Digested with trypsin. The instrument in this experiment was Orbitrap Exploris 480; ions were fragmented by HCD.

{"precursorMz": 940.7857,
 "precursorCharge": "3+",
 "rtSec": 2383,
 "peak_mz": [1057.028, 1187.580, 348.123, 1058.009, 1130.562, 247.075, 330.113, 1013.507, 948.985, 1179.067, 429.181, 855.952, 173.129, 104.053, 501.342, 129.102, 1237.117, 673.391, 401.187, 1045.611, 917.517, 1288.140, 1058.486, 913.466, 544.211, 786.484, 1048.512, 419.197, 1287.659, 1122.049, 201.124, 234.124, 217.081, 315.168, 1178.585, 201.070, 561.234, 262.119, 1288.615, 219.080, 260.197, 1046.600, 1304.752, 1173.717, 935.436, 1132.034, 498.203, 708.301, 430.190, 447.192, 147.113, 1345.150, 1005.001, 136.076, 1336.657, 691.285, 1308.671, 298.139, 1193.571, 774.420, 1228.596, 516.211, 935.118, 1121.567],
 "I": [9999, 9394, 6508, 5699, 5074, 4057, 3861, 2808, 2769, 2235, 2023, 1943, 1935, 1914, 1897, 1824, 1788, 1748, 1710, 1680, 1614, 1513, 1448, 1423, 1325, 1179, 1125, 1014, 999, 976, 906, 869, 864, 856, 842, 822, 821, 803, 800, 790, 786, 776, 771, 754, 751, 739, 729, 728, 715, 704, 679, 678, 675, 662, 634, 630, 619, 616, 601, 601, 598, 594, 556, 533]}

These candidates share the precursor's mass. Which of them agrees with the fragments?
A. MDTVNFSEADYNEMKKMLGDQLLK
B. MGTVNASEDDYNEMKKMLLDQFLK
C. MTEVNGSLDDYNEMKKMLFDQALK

Answer: A
Per candidate, the matched b and y ions number 23 for A, 3 for B and 3 for C.

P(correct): 99%
Matched peaks: {"1057.028": "y18++", "1187.580": "y20++", "348.123": "b3", "1130.562": "y19++", "247.075": "b2", "330.113": "b3-H2O", "1013.507": "y17++", "948.985": "y16++", "1179.067": "y20-NH3++", "429.181": "b4-H2O", "855.952": "y14++", "173.129": "int TV-CO", "104.053": "M immonium", "501.342": "y4", "129.102": "y1-H2O", "1237.117": "y21++", "673.391": "y6", "1045.611": "y9", "917.517": "y8", "913.466": "y15++", "544.211": "b5-NH3", "1048.512": "y18-NH3++", "419.197": "a4", "1122.049": "y19-NH3++", "201.124": "int TV", "234.124": "int NF-CO", "217.081": "int DT", "315.168": "int TVN", "1178.585": "y20-H2O++", "561.234": "b5", "262.119": "int NF", "219.080": "a2", "260.197": "y2", "1304.752": "y11", "1173.717": "y10", "708.301": "b6", "447.192": "b4", "147.113": "y1", "1345.150": "y23++", "1005.001": "y17-NH3++", "136.076": "Y immonium", "691.285": "b6-NH3", "774.420": "y13++", "1228.596": "y21-NH3++"}